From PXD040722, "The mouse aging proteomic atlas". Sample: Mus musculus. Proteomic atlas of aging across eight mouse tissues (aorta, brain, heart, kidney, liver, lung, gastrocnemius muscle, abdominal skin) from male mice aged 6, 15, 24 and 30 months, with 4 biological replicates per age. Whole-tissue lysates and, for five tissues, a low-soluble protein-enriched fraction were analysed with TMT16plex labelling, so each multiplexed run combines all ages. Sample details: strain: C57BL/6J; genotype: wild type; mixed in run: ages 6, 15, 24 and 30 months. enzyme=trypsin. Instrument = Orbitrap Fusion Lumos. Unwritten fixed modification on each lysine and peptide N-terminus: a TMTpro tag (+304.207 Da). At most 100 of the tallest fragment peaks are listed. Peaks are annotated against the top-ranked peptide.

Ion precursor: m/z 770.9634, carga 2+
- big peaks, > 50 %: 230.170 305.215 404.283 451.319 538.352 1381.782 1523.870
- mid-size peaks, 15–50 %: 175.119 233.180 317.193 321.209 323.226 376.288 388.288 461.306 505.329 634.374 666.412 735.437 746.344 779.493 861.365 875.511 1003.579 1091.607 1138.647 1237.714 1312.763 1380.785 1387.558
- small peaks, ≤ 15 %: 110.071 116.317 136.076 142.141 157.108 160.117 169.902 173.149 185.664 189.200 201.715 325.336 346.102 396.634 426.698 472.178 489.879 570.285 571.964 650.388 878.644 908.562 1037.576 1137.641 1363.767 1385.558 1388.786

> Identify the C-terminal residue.
K, that is, lysine.

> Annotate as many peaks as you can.
404.283 (b1), 538.352 (y2), 305.215 (tag ion), 451.319 (y1), 376.288 (a1), 875.511 (b5), 666.412 (y3), 634.374 (b3), 779.493 (y4), 505.329 (b2), 1003.579 (b6), 1137.641 (y7)

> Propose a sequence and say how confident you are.
VTEQLQSK
ID confidence: firm

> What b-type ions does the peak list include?
b1, b2, b3, b5 and b6.

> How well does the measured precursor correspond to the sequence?
The m/z calculates to 770.9632, so the error is +0.3 ppm.

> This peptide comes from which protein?
Dystonin (Dst, Q91ZU6), residues 4977 to 4984.

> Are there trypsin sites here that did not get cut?
Missed sites: 0.